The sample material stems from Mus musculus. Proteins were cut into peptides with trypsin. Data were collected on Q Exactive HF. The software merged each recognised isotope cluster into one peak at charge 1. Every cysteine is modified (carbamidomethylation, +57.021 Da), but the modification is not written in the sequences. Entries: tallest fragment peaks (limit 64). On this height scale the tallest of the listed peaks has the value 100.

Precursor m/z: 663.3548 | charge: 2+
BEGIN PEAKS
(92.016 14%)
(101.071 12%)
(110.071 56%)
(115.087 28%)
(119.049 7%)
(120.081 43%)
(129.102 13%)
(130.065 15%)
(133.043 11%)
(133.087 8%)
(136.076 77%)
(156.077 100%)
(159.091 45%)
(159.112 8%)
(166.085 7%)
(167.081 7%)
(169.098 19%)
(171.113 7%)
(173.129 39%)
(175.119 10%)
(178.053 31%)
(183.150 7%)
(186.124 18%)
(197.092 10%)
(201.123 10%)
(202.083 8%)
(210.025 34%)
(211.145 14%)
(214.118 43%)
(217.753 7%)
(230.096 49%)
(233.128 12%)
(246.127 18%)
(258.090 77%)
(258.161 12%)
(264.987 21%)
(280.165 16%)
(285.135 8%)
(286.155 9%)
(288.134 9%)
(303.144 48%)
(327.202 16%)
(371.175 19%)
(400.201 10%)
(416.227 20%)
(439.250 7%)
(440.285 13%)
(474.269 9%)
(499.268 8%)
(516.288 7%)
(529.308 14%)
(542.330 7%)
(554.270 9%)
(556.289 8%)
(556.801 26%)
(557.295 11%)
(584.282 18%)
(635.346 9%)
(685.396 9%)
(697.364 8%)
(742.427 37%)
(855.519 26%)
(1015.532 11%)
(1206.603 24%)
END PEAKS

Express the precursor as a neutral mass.
That works out to 1324.695 Da: (m/z − 1.00728) × 2.

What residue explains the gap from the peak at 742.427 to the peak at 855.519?
Taking the difference yields 113.092, in agreement with leucine or isoleucine (L/I), residue mass 113.084.

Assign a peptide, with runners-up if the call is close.
VNPCIGGVILFH (99%)

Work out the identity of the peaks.
m/z 110.071: immonium H
m/z 120.081: immonium F
m/z 133.043: immonium C(cam)
m/z 156.077: y1+
m/z 186.124: a2+
m/z 197.092: b2-NH3+
m/z 214.118: b2+
m/z 285.135: y2-H2O+
m/z 303.144: y2+
m/z 327.202: int(IGGV)
m/z 371.175: int(PCI)
m/z 416.227: y3+
m/z 529.308: y4+
m/z 556.289: a5+
m/z 556.801: y10++
m/z 584.282: b5+
m/z 685.396: y6+
m/z 742.427: y7+
m/z 855.519: y8+
m/z 1015.532: y9+

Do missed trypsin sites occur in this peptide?
None were missed.

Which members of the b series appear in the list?
b2 and b5.